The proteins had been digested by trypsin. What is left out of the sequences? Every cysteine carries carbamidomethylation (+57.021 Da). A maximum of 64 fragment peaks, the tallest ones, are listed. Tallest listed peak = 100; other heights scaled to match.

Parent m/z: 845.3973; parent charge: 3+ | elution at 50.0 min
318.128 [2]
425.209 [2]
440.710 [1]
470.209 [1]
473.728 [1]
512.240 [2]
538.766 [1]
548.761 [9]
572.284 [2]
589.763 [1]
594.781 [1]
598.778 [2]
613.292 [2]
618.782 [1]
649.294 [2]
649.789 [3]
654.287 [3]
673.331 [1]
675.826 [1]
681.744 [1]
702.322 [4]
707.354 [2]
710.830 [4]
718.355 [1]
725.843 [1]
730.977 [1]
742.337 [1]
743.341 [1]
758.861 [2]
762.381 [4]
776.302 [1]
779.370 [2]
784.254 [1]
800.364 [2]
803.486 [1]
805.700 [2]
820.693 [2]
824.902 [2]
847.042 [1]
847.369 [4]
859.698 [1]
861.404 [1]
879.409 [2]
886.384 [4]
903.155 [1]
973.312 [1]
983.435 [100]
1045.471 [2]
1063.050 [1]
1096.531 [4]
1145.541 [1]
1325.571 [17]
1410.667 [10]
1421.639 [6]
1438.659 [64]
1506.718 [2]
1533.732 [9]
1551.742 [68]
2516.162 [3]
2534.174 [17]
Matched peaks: 425.209 -> y3, 512.240 -> y4, 613.292 -> y5, 742.337 -> y6, 886.384 -> y8, 983.435 -> y9, 1096.531 -> y10, 548.761 -> y10++, 879.409 -> b8, 598.778 -> b11++, 1325.571 -> b12, 1438.659 -> b13, 1551.742 -> b14, 824.902 -> b15++, 861.404 -> b8-H2O, 589.763 -> b11-H2O++, 654.287 -> b12-H2O++, 710.830 -> b13-H2O++, 1533.732 -> b14-H2O, 1410.667 -> a13, 2534.174 -> precursor, 318.128 -> int. TTD
Rank 1: SEIHDPVTTTDELIPSGETSSYR (prob. 0.90)
Explained intensity: 82%
Precursor neutral mass: 2533.170 Da
Specificity: one end was not made by the enzyme
Residues the ladder does not order: S1-T8, T9-D11, S16-G17, S21-R23